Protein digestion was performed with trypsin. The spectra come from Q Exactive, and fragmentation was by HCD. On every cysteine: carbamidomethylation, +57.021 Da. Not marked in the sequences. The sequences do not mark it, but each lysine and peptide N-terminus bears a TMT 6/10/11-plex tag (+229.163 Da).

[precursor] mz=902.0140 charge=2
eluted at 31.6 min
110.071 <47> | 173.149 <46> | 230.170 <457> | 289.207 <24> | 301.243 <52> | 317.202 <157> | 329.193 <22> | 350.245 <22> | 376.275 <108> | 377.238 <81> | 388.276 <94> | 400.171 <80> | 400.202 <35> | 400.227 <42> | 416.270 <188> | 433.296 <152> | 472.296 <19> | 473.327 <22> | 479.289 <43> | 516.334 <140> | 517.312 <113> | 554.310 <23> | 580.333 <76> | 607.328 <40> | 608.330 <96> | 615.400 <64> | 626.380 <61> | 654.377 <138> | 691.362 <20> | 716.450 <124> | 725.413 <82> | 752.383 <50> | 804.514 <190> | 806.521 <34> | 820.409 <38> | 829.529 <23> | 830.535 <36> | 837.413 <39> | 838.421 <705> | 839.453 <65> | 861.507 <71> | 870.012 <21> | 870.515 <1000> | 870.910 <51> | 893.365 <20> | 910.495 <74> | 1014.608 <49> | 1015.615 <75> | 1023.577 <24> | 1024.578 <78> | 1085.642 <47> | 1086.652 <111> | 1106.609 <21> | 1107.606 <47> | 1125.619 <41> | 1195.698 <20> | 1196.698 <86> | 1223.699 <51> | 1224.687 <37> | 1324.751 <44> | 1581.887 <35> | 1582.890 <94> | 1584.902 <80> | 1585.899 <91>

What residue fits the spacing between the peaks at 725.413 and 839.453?
A gap of 114.040 fits asparagine (N), residue mass 114.043.

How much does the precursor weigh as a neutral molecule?
Neutral mass = 2 × (m/z − 1.00728) = 1802.013 Da.

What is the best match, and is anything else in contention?
SVTHANALTVM(ox)GK
P(correct): 99%
Next best: none close

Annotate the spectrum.
110.071 imm. H; 230.170 intact tag; 289.207 a1; 317.202 b1; 376.275 y1; 388.276 a2; 416.270 b2; 433.296 y2; 516.334 y3-CH4SO; 517.312 b3; 580.333 y3; 615.400 y4-CH4SO; 626.380 a4; 654.377 b4; 716.450 y5-CH4SO; 725.413 b5; 829.529 y6-CH4SO; 839.453 b6; 870.012 precursor-CH4SO++; 910.495 b7; 1014.608 y8-CH4SO; 1023.577 b8; 1106.609 b9-H2O; 1107.606 b9-NH3; 1195.698 a10; 1223.699 b10

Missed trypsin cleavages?
Zero missed sites.

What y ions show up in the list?
y1, y2 and y3.

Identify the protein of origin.
Band 3 anion transport protein (Slc4a1, P23562), residues 747 to 759; it is shared, with other genes numbering 1.